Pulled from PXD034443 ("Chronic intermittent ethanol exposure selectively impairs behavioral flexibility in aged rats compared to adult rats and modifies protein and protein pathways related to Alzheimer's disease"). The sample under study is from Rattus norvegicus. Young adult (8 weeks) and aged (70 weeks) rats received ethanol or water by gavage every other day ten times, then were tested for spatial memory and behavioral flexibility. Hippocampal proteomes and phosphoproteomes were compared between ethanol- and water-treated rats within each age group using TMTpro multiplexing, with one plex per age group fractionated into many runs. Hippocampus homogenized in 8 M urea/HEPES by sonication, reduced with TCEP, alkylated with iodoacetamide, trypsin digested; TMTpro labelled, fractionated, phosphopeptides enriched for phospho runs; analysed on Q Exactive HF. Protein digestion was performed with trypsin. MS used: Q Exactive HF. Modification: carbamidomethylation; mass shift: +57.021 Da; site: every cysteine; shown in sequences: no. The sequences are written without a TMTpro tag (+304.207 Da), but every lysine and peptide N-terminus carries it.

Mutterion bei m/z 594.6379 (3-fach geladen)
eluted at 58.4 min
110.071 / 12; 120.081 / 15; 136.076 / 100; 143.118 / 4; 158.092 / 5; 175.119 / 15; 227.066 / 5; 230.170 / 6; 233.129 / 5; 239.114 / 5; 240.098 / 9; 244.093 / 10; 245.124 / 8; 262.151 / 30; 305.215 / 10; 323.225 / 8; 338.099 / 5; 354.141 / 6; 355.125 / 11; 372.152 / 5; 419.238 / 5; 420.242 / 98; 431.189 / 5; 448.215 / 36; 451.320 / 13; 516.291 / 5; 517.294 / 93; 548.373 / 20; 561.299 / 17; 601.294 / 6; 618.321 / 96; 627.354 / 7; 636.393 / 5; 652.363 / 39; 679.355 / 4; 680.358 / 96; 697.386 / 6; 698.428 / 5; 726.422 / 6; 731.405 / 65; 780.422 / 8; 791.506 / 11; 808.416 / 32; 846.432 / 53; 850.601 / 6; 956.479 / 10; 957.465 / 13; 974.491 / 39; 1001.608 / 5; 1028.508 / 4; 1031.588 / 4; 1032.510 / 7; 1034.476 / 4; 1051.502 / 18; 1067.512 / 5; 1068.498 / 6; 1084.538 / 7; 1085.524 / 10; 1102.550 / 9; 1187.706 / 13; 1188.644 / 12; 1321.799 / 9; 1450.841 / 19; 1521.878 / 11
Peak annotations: {"175.119": "y1 +R", "262.151": "y2 +S", "448.215": "y4 +GE", "561.299": "y5 +I", "618.321": "y6 +G", "731.405": "y7 +L", "846.432": "y8 +D", "974.491": "y9 +Q", "1102.550": "y10 +Q", "420.242": "b1 +D", "517.294": "b2 +P", "680.358": "b3 +Y", "808.416": "b4 +Q", "1051.502": "b6 +QD", "158.092": "y1-NH3", "245.124": "y2-NH3", "431.189": "y4-NH3", "601.294": "y6-NH3", "956.479": "y9-H2O", "957.465": "y9-NH3", "1084.538": "y10-H2O", "1085.524": "y10-NH3", "1034.476": "b6-NH3", "652.363": "a3", "780.422": "a4", "244.093": "internal QD", "372.152": "internal QQD", "136.076": "Imm-Y", "305.215": "intact tag"}
Proposed peptide: DPYQQDLGIGESR (confident)
Modifications: only the fixed ones; Formula: C70[13C]7H121N19[15N]2O27; Calculated mass: 1780.8916 Da; Bond coverage: 11 of 12; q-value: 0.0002; Observed mass: 1780.892 Da; Stretches of unproven order: G10-E11